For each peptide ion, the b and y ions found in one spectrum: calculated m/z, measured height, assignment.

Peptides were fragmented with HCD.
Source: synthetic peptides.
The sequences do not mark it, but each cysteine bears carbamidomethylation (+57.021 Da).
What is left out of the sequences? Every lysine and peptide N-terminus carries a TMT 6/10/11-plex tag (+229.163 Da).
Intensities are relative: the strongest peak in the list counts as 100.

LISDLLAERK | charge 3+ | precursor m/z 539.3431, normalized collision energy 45
266.692 13 y_2^2+
331.213 2 y_3^2+
343.254 40 b_1
366.732 3 y_4^2+
376.276 33 y_1
423.274 3 y_5^2+
456.338 17 b_2
479.816 29 y_6^2+
532.377 3 y_2
537.329 2 y_7^2+
543.370 8 b_3
580.845 4 y_8^2+
620.877 1 b_9^2+
637.388 7 y_9^2+
658.397 100 b_4
661.419 1 y_3
732.457 5 y_4
771.481 24 b_5
845.541 3 y_5
884.565 6 b_6
955.603 2 b_7
958.625 5 y_6
1073.652 2 y_7
1084.645 3 b_8
1160.684 7 y_8
1273.768 3 y_9

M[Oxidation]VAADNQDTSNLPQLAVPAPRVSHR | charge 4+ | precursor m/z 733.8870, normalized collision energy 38
175.119 17 y_1
376.220 1 y_6^2+
377.206 4 b_1
460.265 8 y_8^2+
476.274 11 b_2
476.613 5 y_13^3+
509.799 3 y_9^2+
545.317 11 y_10^2+
547.311 19 b_3
601.859 13 y_11^2+
618.348 16 b_4
665.889 8 y_12^2+
714.415 100 y_13^2+
770.957 8 y_14^2+
827.979 9 y_15^2+
847.418 8 b_6
871.495 10 y_16^2+
919.522 6 y_8
922.018 7 y_17^2+
975.477 3 b_7
979.532 7 y_18^2+
1090.504 3 b_8

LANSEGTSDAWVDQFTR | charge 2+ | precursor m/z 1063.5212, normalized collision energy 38
175.119 35 y_1
276.167 9 y_2
343.254 59 b_1
414.291 32 b_2
423.235 9 y_3
528.334 27 b_3
551.294 100 y_4
615.366 13 b_4
666.321 10 y_5
744.409 20 b_5
765.389 6 y_6
801.430 13 b_6
902.478 6 b_7
951.468 7 y_7
989.510 4 b_8
1022.505 58 y_8
1104.537 36 b_9
1137.532 3 y_9
1175.574 18 b_10
1224.564 5 y_10
1325.612 2 y_11
1361.653 4 b_11
1382.634 9 y_12
1511.676 2 y_13
1575.749 2 b_13
1598.708 4 y_14
1712.751 3 y_15
1783.788 4 y_16

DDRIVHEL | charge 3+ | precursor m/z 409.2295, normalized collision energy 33
132.102 16 y_1
261.145 1 y_2
308.666 27 b_3^2+
345.197 40 b_1
365.208 19 b_4^2+
383.732 2 y_6^2+
398.203 4 y_3
414.742 60 b_5^2+
441.246 5 y_7^2+
460.224 10 b_2
483.272 100 b_6^2+
497.272 1 y_4
547.793 18 b_7^2+
616.325 1 b_3
729.409 2 b_4
828.478 7 b_5

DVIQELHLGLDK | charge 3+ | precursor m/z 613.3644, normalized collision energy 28
345.197 1 b_1
376.276 14 y_1
387.750 2 y_5^2+
444.266 2 b_2
456.279 26 y_6^2+
491.303 15 y_2
512.821 18 y_7^2+
532.801 100 b_7^2+
557.350 4 b_3
589.343 56 b_8^2+
604.387 10 y_3
617.853 22 b_9^2+
661.408 68 y_4
674.395 9 b_10^2+
685.408 4 b_4
731.909 5 b_11^2+
774.492 27 y_5
814.451 17 b_5
911.551 5 y_6
927.535 21 b_6

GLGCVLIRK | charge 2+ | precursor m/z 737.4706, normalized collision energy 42
287.192 55 b_1
376.276 100 y_1
400.276 24 b_2
457.297 18 b_3
532.377 9 y_2
617.328 37 b_4
645.461 5 y_3
716.396 37 b_5
758.545 6 y_4
829.480 36 b_6
857.613 4 y_5
942.564 18 b_7
1074.666 10 y_7
1098.666 7 b_8

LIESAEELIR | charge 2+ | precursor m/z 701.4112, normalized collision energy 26
175.119 82 y_1
343.254 85 b_1
401.287 41 y_3
456.338 52 b_2
530.330 67 y_4
585.381 20 b_3
817.441 48 y_7
872.493 78 b_6
946.484 58 y_8
1001.535 94 b_7
1059.568 100 y_9
1114.619 57 b_8
1227.703 63 b_9

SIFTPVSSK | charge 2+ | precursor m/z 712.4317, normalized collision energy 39
317.202 67 b_1
373.734 2 y_5^2+
376.276 22 y_1
424.258 1 y_6^2+
430.286 54 b_2
463.308 22 y_2
550.340 47 y_3
577.355 58 b_3
649.408 9 y_4
678.402 52 b_4
746.461 100 y_5
775.455 2 b_5
847.509 22 y_6
874.524 9 b_6
961.556 4 b_7
994.577 20 y_7
1048.588 2 b_8
1107.661 7 y_8